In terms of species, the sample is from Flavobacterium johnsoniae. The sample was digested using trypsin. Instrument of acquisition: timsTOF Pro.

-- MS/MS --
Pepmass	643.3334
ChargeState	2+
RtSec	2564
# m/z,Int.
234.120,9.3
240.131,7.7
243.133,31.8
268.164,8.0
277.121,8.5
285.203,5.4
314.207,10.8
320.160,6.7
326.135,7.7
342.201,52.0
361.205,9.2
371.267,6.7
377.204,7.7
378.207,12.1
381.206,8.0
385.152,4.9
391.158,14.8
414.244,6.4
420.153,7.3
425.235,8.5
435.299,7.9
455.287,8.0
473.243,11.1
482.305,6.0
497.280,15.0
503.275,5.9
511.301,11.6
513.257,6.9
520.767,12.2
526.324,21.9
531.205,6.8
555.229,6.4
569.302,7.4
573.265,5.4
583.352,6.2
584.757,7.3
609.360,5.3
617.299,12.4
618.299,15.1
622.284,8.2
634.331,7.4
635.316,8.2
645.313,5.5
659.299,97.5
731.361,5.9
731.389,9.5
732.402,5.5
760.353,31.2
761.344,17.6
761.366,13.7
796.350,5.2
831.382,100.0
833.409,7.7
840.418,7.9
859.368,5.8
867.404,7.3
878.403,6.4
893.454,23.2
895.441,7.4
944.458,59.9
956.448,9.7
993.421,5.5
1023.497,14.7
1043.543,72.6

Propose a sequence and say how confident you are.
IEVLATPEEER 99%

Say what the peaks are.
831.38 (y7), 659.30 (y5), 1043.54 (y9), 944.46 (y8), 342.20 (b3), 243.13 (b2), 760.35 (y6), 526.32 (b5), 314.21 (a3), 455.29 (b4), 634.33 (parent-18^2+), 513.26 (y9-18^2+), 609.36 (b6-18)